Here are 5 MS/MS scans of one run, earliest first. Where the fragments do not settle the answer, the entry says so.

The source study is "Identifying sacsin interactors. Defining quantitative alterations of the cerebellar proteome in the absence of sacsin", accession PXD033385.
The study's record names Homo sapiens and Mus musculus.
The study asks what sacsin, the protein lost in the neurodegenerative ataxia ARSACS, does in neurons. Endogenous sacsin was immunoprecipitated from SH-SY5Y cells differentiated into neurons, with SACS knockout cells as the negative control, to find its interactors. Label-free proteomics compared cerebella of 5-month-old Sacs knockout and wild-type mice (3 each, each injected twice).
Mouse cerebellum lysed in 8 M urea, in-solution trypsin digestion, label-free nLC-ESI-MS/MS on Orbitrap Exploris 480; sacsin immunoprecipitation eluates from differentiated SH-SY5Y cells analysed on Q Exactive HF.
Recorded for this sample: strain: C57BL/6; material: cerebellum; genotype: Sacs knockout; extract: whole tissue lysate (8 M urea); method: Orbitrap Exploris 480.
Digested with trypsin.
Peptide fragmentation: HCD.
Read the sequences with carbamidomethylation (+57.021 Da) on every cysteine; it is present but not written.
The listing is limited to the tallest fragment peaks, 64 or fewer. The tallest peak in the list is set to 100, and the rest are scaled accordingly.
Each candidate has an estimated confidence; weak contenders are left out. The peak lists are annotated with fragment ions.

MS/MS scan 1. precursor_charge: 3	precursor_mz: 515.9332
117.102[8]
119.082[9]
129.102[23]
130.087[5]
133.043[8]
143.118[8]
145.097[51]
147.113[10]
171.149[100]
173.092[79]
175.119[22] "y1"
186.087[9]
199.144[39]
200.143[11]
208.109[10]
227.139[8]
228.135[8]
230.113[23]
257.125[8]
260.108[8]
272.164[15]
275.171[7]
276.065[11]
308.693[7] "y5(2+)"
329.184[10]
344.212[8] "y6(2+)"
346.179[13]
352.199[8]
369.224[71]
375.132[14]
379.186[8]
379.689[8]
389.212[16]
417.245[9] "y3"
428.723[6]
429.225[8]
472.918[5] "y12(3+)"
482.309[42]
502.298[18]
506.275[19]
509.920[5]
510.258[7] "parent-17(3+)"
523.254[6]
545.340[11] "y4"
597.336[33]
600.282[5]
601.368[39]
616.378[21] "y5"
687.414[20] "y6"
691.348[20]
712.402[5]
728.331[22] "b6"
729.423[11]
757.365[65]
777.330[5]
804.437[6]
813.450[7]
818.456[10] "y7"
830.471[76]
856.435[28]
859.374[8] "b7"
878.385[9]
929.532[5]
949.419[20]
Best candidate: ENREAQMAAKLER [0.90]
Another precursor seems to contribute: VVTQVINGAK, 2+, precursor 514.81. Ions: y1 147.113, b2 199.144, y3 275.171, y4 389.212, y5 502.298, y6 601.368, y7 729.423, y8 830.471

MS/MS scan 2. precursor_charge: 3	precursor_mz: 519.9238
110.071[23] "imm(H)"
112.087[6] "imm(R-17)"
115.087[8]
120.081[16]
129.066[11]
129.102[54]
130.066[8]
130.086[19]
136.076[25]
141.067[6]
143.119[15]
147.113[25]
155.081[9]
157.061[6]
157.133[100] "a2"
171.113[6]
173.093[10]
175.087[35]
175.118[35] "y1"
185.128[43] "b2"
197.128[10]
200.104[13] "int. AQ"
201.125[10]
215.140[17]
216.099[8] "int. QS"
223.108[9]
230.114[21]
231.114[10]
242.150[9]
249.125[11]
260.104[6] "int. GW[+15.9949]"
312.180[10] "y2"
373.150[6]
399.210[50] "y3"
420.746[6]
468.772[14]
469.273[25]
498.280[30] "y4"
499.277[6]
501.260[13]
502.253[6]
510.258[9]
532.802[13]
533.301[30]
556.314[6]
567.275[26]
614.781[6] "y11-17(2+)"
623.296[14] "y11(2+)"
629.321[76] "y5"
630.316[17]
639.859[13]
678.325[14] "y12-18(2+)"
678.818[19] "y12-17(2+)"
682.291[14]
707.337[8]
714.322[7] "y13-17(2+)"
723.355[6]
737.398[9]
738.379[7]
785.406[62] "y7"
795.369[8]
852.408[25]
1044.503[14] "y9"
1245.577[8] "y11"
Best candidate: LAQSNGW[+15.9949]GVMVSHR [0.90]; alternatively LAQSNGWGVM[+15.9949]VSHR [0.05]

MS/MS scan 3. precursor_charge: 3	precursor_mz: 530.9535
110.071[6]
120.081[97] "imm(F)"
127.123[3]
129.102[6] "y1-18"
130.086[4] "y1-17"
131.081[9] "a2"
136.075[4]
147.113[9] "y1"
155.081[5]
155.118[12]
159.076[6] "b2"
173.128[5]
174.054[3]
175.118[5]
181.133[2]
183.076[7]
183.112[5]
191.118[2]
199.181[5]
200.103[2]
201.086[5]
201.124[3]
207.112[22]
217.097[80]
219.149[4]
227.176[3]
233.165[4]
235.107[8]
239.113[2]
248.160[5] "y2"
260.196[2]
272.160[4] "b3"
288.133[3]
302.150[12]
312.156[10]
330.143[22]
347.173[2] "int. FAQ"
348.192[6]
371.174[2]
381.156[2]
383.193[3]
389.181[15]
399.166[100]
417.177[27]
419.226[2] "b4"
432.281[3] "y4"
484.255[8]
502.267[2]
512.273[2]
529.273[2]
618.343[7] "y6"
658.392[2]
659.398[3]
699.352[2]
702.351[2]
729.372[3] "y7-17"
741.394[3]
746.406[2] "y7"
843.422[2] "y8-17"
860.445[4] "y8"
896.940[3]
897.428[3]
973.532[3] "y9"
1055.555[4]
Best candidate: SALFAQLNQGEAITK [0.99]

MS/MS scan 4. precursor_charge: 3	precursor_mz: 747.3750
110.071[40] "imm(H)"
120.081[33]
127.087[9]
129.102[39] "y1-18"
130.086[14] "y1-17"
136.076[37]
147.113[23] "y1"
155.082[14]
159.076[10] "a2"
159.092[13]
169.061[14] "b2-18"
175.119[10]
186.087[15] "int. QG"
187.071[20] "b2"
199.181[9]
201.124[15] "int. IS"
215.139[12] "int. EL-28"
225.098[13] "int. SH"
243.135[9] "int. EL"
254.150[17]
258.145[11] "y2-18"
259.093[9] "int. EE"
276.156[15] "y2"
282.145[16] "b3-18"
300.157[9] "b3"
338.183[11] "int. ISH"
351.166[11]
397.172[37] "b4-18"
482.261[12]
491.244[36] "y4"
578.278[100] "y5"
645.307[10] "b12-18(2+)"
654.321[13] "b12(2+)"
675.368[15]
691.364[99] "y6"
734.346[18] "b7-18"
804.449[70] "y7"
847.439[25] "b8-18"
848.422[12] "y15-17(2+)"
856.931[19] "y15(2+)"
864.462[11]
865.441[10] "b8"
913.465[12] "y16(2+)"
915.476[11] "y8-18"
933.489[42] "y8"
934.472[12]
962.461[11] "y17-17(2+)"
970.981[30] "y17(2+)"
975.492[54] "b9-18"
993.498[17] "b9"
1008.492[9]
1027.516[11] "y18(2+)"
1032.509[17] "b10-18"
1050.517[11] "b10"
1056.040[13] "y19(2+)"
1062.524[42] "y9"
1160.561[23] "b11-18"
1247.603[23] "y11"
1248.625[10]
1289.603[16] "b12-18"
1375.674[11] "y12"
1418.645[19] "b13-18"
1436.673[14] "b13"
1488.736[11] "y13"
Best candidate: EGLDISHLQGQEELLSSQEK [0.99]

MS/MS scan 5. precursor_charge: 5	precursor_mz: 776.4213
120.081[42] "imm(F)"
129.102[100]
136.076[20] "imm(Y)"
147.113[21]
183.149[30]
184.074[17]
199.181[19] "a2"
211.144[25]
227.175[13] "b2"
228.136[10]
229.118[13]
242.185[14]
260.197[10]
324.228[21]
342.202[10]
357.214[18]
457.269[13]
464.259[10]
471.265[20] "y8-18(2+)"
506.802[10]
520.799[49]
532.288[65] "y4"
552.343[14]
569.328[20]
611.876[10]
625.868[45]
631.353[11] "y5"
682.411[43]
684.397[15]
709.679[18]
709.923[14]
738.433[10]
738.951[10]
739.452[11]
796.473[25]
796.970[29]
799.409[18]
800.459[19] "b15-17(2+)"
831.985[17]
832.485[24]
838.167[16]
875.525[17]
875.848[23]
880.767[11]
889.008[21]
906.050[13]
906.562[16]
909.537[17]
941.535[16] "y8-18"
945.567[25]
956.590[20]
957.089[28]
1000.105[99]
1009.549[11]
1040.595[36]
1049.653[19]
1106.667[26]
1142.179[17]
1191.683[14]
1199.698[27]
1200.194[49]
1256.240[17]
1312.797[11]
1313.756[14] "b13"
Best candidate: LISQIVSSITASLRFDGALNVDLTEFQTNLVPYPR [0.50]